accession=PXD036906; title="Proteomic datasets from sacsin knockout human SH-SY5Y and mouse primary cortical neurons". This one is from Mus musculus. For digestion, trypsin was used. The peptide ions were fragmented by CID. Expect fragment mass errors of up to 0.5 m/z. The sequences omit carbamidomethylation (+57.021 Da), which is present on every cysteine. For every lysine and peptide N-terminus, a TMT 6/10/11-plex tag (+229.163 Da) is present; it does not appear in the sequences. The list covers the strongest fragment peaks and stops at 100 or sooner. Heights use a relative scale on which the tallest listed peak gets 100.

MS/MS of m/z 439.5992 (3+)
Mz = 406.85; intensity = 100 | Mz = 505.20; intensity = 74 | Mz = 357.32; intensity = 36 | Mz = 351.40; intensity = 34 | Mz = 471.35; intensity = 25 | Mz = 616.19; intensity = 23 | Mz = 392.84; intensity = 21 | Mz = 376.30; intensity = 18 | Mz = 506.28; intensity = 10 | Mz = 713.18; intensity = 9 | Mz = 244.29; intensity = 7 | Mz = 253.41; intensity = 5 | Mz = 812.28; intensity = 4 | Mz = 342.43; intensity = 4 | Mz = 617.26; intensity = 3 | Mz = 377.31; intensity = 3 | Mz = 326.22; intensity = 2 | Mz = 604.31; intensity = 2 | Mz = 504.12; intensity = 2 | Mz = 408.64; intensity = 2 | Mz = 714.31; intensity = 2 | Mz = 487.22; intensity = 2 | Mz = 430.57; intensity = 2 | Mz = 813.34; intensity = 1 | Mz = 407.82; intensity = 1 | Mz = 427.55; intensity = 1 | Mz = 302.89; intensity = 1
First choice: GTLDPVEK 85%
Precursor error: +0.3 ppm; Cleavages seen: 4 of 7; Precursor neutral mass: 1315.776 Da
Marked peaks:
  406.85 b6++
  505.20 y2+
  357.32 b5++
  351.40 y4++
  471.35 b7++
  616.19 b4+
  376.30 y1+
  506.28 y2+ isotope
  713.18 b5+
  812.28 b6+
  617.26 b4+ isotope
  377.31 y1+ isotope
  604.31 y3+
  714.31 b5+ isotope
  813.34 b6+ isotope